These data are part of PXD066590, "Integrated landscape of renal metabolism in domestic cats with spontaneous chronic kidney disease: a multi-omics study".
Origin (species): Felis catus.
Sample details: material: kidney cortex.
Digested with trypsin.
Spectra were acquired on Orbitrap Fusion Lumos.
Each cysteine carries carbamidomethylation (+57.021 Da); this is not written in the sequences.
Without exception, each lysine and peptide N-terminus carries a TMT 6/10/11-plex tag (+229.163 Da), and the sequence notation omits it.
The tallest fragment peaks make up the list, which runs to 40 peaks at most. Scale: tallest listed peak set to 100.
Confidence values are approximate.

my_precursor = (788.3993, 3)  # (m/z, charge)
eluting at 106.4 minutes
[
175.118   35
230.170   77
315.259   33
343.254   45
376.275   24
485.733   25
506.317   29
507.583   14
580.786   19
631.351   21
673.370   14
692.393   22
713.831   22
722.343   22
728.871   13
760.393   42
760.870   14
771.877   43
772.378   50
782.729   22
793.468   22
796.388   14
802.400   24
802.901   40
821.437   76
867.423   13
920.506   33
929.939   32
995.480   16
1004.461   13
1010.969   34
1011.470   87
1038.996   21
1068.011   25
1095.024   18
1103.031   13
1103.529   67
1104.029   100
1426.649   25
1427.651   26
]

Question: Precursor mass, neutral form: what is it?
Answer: First m/z − 1.00728, then × 3: 2362.176 Da.

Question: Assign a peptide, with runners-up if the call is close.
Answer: IYWEVPGEREDEAQGSLR
Confidence in the match: 99%

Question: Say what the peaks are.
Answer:
- 175.118: y1+
- 631.351: y6+
- 760.393: y7+
- 1004.461: y9+
- 580.786: y10++
- 722.343: y13++
- 771.877: y14++
- 1010.969: y17++
- 343.254: b1+
- 506.317: b2+
- 692.393: b3+
- 821.437: b4+
- 920.506: b5+
- 802.400: b11++
- 1426.649: y13-NH3+
- 713.831: y13-NH3++
- 315.259: a1+
- 782.729: p-NH3+++
- 230.170: cleaved tag
- 772.378: y14++ M+1
- 802.901: b11++ M+1
- 1427.651: y13-NH3+ M+1